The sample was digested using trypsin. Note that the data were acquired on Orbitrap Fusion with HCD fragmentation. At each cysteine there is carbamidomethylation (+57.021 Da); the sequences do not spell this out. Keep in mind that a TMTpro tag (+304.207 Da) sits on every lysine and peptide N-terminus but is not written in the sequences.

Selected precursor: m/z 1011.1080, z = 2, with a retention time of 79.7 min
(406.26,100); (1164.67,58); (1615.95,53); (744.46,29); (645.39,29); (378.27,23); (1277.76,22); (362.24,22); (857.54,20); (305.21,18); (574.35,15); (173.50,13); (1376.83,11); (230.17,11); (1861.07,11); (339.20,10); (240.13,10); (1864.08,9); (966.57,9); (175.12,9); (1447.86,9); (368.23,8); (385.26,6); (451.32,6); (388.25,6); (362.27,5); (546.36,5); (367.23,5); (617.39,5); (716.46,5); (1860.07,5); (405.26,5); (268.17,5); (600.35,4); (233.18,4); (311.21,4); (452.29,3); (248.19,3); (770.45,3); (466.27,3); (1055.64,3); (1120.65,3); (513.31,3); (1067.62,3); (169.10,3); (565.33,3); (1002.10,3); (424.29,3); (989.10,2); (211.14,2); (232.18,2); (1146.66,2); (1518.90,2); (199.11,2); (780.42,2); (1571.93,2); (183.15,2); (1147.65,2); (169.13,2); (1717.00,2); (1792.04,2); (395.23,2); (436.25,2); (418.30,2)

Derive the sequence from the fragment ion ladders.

The neutral mass is 2020.201 Da for the 2+ precursor at m/z 1011.1080.

y ions read from the C-terminal end; the starting point is water plus a proton (19.018):
y1 175.12: +156.10 = R
y3 385.26: +210.14 = a gap that could be L/I + P
y4 513.31: +128.05 = Q
y5 600.35: +87.04 = S
y7 770.45: +170.10 = a gap that could be A + V, or G + L/I
y9 966.57: +196.12 = a gap that could be P + V
y10 1067.62: +101.05 = T
y11 1164.67: +97.05 = P
y12 1277.76: +113.09 = L/I
y13 1376.83: +99.07 = V
y14 1447.86: +71.03 = A
y15 1518.90: +71.04 = A
y16 1615.95: +97.05 = P
MH+ exceeds the last y ion by 405.26, corresponding to T with the terminal +304.21

The b ladder begins at 1.007 (a proton) and is read from the N-terminus:
b1 406.26: +405.25 = T with the terminal +304.21
b3 574.35: +168.09 = a gap that could be A + P
b4 645.39: +71.04 = A
b5 744.46: +99.07 = V
b6 857.54: +113.08 = L/I
b8 1055.64: +198.10 = a gap that could be P + T

That gives TPAAVLPT<196.12><170.10>SQ<210.14>R; these steps do not settle the rest. Any L could be I.

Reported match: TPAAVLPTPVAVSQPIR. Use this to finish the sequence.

Gap 196.12 -> PV (196.121)
Gap 170.10 -> AV (170.106)
Gap 210.14 -> PI (210.137)
The peptide's calculated mass is 2020.201 Da.

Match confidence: 0.99
Peaks accounted for:
b1 406.26
y11 1164.67
y16 1615.95
b5 744.46
b4 645.39
a1 378.27
y12 1277.76
b6 857.54
tag ion 305.21
b3 574.35
y13 1376.83
internal QPI 339.20
internal PAA 240.13
y9 966.57
y1 175.12
y14 1447.86
y3-NH3 368.23
y3 385.26
a3 546.36
internal PVAV 367.23
a4 617.39
a5 716.46
internal PVA 268.17
y5 600.35
internal PAAVL 452.29
y7 770.45
internal PTPVA 466.27
b8 1055.64
y4 513.31
y10 1067.62
internal PA 169.10
internal PTPVAV 565.33
precursor-H2O++ 1002.10
internal LP 211.14
y11-H2O 1146.66
y15 1518.90
internal PT 199.11
internal LP-CO 183.15
y11-NH3 1147.65
internal PTPV 395.23